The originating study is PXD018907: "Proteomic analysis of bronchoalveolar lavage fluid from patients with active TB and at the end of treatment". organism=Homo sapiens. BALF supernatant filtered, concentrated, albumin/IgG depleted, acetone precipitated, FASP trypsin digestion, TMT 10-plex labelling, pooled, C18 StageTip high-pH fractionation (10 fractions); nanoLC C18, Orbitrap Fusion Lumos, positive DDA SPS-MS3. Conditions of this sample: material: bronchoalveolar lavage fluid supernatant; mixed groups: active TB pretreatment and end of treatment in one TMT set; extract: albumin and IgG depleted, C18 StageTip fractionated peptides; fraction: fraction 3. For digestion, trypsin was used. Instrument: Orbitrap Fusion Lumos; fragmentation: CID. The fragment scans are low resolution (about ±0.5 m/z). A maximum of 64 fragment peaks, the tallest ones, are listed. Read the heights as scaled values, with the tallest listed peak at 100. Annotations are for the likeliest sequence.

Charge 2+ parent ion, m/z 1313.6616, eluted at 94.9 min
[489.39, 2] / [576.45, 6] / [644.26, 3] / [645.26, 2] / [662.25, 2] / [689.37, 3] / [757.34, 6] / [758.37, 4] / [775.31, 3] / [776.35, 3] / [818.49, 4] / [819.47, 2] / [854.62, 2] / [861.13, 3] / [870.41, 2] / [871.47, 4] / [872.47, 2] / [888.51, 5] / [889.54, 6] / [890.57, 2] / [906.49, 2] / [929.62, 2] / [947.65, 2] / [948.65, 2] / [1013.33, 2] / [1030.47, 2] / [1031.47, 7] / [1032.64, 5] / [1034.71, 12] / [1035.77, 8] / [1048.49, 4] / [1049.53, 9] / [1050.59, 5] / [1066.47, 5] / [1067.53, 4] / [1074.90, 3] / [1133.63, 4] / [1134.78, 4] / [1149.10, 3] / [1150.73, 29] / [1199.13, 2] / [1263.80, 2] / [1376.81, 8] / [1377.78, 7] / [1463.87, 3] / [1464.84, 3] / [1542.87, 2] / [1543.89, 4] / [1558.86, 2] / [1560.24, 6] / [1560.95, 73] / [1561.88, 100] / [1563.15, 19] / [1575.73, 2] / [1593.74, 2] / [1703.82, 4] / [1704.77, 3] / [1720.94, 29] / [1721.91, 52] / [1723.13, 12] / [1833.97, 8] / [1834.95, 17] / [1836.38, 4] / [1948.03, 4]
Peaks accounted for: 489.39: y2 +LK[TMT6plex]; 576.45: y3 +S; 818.49: y5 +EL; 947.65: y6 +E; 1034.71: y7 +S; 1133.63: y8 +V; 1376.81: y11 +GGE; 1463.87: y12 +S; 1560.95: y13 +P; 1720.94: y14 +C[Carbamidomethyl]; 861.13: y14^2; 1833.97: y15 +L; 906.49: b8; 1066.47: b9 +C[Carbamidomethyl]; 929.62: y6-H2O; 1542.87: y13-H2O; 1543.89: y13-NH3; 1703.82: y14-NH3; 662.25: b6-H2O; 776.35: b7-NH3; 888.51: b8-H2O; 889.54: b8-NH3; 1048.49: b9-H2O; 1049.53: b9-NH3; 1575.73: b15-NH3; 819.47: y5 13C; 890.57: b8-NH3 13C; 1035.77: y7 13C; 1050.59: b9-NH3 13C; 1067.53: b9 13C; 1134.78: y8 13C; 1377.78: y11 13C; 1464.84: y12 13C; 1704.77: y14-NH3 13C
Candidate peptides:
1. ETTFNSLLC[Carbamidomethyl]PSGGEVSEELSLK[TMT6plex], 99%
Elemental formula: C110[13C]4H185N26[15N]O41S
Precursor mass error: +1.5 ppm
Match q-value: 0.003
From protein: Alpha-2-macroglobulin (A2M, P01023)
Residues: 913-934
Taxon: Homo sapiens
Observed mass: 2625.309 Da